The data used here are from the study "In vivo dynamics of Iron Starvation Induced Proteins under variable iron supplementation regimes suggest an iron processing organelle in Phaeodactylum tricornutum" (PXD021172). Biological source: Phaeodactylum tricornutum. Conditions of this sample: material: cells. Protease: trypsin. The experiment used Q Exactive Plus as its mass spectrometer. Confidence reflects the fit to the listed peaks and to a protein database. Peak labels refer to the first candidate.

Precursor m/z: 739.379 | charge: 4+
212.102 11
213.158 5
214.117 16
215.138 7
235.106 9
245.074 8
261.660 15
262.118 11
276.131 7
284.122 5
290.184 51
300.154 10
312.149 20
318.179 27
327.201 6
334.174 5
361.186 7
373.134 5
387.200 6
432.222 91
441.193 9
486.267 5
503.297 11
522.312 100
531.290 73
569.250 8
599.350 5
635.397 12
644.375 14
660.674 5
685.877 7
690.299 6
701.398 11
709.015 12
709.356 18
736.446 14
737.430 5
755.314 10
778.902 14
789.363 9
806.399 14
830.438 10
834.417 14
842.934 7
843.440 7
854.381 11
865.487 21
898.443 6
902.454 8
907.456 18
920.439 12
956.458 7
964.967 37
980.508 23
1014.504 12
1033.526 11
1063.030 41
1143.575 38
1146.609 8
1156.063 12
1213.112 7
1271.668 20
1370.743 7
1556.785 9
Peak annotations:
ion	m/z
int(VI)	213.16
int(NV)	214.12
int(TL)	215.14
int(DE)	245.07
y_4++	261.66
int(FN)	262.12
int(GEP)	284.12
a_2	290.18
int(IGE)	300.15
b_2	318.18
int(NVI)	327.20
int(FNV)	361.19
int(DEQ)	373.13
b_3	432.22
int(EPVD)	441.19
a_4	503.30
y_4	522.31
b_4	531.29
y_5	635.40
b_5	644.38
y_11++	685.88
b_6	701.40
y_18+++	709.02
y_18+++ isotope	709.36
y_6	736.45
y_13++	778.90
b_7	830.44
y_14-NH3++	834.42
y_14++	842.93
y_14++ isotope	843.44
y_7	865.49
y_15-H2O++	898.44
y_15++	907.46
y_16-NH3++	956.46
y_16++	964.97
y_8	980.51
y_17++	1014.50
y_18++	1063.03
y_9	1143.58
y_20++	1156.06
y_10	1271.67
y_11	1370.74
y_13	1556.79
Likeliest peptide: [Carbamidomethyl]-IFNVIGEPVDEQGEVKYDETLPIHR (moderate, 70%)